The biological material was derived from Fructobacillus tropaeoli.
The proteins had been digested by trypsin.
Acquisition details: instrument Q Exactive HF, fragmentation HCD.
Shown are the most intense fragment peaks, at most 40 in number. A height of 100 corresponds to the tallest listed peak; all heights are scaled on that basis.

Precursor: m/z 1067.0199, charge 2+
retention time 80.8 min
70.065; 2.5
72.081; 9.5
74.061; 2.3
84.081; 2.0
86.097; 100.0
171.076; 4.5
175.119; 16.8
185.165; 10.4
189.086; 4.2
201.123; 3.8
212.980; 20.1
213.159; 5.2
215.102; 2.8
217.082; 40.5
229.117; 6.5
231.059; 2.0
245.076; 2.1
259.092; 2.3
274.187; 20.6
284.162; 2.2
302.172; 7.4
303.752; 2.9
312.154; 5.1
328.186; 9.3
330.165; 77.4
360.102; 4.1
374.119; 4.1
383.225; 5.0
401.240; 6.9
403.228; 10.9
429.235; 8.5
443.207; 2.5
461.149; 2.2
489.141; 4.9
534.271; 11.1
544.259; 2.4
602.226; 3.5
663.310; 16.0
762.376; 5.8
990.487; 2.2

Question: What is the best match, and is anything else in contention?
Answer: TDLVDDEELIDLVEMEVR
Estimated confidence: high
Not ruled out: none

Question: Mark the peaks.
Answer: 175.12 = y1; 274.19 = y2; 403.23 = y3; 534.27 = y4; 663.31 = y5; 762.38 = y6; 990.49 = y8; 217.08 = b2; 330.17 = b3; 429.24 = b4; 544.26 = b5; 312.15 = b3-H2O; 74.06 = a1; 189.09 = a2; 302.17 = a3; 401.24 = a4; 185.17 = int LV-CO; 201.12 = int DL-CO; 213.16 = int LV; 215.10 = int VD; 229.12 = int DL; 231.06 = int DD; 245.08 = int DE; 259.09 = int EE; 328.19 = int DLV; 360.10 = int DDE; 374.12 = int DEE; 72.08 = immonium V; 86.10 = immonium L/I

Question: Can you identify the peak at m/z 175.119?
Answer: Peak at m/z 175.119, assigned y1: the last residue (R), charge 1+.

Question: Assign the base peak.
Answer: The annotation at m/z 86.097 is immonium L/I, which stands for the immonium ion of leucine or isoleucine.